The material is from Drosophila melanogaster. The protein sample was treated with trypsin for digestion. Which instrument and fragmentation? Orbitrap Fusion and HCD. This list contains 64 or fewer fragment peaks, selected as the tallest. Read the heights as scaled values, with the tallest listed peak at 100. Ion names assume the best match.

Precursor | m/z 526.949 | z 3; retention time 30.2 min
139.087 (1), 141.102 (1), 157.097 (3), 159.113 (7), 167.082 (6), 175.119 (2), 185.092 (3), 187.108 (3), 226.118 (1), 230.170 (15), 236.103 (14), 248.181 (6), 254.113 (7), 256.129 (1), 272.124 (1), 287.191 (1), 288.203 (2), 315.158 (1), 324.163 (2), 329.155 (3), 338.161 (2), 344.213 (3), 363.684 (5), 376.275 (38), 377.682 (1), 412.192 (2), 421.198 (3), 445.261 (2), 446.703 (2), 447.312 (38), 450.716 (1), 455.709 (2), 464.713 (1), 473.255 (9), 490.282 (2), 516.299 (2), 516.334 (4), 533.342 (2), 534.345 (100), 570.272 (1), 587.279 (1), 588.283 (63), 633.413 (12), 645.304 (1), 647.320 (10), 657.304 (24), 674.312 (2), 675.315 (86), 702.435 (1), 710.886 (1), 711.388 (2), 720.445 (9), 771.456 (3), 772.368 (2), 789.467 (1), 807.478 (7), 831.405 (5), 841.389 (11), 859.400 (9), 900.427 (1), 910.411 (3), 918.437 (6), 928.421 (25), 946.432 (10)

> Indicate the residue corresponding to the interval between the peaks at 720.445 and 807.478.
The gap amounts to 87.033; the matching residue is serine (S) at residue mass 87.032.

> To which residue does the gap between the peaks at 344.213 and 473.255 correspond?
The peaks are 129.042 apart, matching glutamate (E) with residue mass 129.043.

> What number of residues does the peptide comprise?
Length: 12 residues.

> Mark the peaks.
y1 +K[TMT6plex] = 376.275 | y2 +A = 447.312 | y3 +S = 534.345 | y4 +V = 633.413 | y5 +S = 720.445 | y6 +S = 807.478 | b1 +[TMT6plex]-G = 287.191 | b2 +G = 344.213 | b3 +E = 473.255 | b4 +D = 588.283 | b5 +S = 675.315 | b6 +P = 772.368 | b7 +S = 859.400 | b8 +S = 946.432 | y3-H2O = 516.334 | y5-H2O = 702.435 | y6-H2O = 789.467 | b4-H2O = 570.272 | b5-H2O = 657.304 | b7-H2O = 841.389 | b8-H2O = 928.421 | a3 = 445.261 | a5 = 647.320 | a7 = 831.405 | a8 = 918.437 | internal SP-CO = 157.097 | internal SV-CO = 159.113 | internal SP-H2O = 167.082 | internal SP = 185.092 | internal SV = 187.108 | internal SPS-H2O = 254.113 | internal SPS = 272.124 | intact tag = 230.170

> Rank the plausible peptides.
1. [TMT6plex]-GGEDSPSSVSAK[TMT6plex] [very high]

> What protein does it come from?
Ubiquitin carboxyl-terminal hydrolase MINDY-3 homolog (mindy3, Q9VWN5), residues 11 to 22.

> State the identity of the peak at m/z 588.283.
m/z 588.283, ion b4, the first 4 residues (GGED), charge 1+.